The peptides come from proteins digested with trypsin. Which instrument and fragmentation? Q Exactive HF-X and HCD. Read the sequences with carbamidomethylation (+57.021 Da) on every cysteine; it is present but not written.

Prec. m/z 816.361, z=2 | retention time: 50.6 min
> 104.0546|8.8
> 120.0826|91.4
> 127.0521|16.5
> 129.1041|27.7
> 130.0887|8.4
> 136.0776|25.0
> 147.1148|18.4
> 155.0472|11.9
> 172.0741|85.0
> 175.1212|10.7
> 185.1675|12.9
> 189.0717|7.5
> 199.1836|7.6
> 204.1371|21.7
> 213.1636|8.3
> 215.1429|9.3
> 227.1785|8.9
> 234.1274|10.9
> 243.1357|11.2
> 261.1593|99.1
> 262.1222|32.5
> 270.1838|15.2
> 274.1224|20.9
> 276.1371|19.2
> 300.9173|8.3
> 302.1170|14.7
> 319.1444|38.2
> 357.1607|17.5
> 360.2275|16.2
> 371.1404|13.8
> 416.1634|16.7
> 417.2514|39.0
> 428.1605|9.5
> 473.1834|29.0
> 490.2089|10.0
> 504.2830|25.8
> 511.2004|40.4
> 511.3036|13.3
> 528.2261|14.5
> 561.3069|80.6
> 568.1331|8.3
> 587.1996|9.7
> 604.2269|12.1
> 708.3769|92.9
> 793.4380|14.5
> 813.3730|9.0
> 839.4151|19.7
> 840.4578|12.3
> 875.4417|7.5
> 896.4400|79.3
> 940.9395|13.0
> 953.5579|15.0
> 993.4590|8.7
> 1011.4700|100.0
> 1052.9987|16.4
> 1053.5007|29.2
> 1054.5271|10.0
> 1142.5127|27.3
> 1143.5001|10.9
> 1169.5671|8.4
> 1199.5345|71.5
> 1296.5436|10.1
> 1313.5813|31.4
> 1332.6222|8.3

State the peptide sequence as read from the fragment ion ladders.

At charge 2+, a precursor m/z of 816.361 gives a neutral mass of 1630.707 Da.

Here is the y series, read from the C-terminus and starting from water plus a proton (19.018):
y1 147.1148: +128.0970 = K
y2 204.1371: +57.0223 = G
y3 261.1593: +57.0222 = G
y4 360.2275: +99.0682 = V
y5 417.2514: +57.0239 = G
y6 504.2830: +87.0316 = S
y7 561.3069: +57.0239 = G
y8 708.3769: +147.0700 = F
y9 839.4151: +131.0382 = M
y10 896.4400: +57.0249 = G
y11 1011.4700: +115.0300 = D
y12 1142.5127: +131.0427 = M
y13 1199.5345: +57.0218 = G
y14 1313.5813: +114.0468 = N
Step from the last y ion to MH+: 318.13 = an unassigned stretch

b series read N-terminus first; origin at a proton (1.007):
b2 172.0741: +171.0668 = a gap that may be G + N (this step gives no order)
b3 319.1444: +147.0703 = F
b5 490.2089: +171.0645 = a gap that may be G + N (this step gives no order)

From these steps alone: [gap 171.0668]FNGMDGMFGSGVGGK.

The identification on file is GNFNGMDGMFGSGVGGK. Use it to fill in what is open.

GN accounts for the 171.0668 gap (calc. 171.064).
The whole peptide comes to 1630.687 Da, against 1630.707 measured.

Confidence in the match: near certain
Peak labels:
147.1148	y(1) +K
204.1371	y(2) +G
261.1593	y(3) +G
360.2275	y(4) +V
417.2514	y(5) +G
504.2830	y(6) +S
561.3069	y(7) +G
708.3769	y(8) +F
839.4151	y(9) +M
896.4400	y(10) +G
1011.4700	y(11) +D
1142.5127	y(12) +M
1199.5345	y(13) +G
1313.5813	y(14) +N
172.0741	b(2) +GN
319.1444	b(3) +F
490.2089	b(5) +NG
129.1041	y(1)-H2O
130.0887	y(1)-NH3
993.4590	y(11)-H2O
1296.5436	y(14)-NH3
155.0472	b(2)-NH3
302.1170	b(3)-NH3
416.1634	b(4)-NH3
473.1834	b(5)-NH3
604.2269	b(6)-NH3
189.0717	int GM
234.1274	int NF-CO
262.1222	int NF
104.0546	immonium M
120.0826	immonium F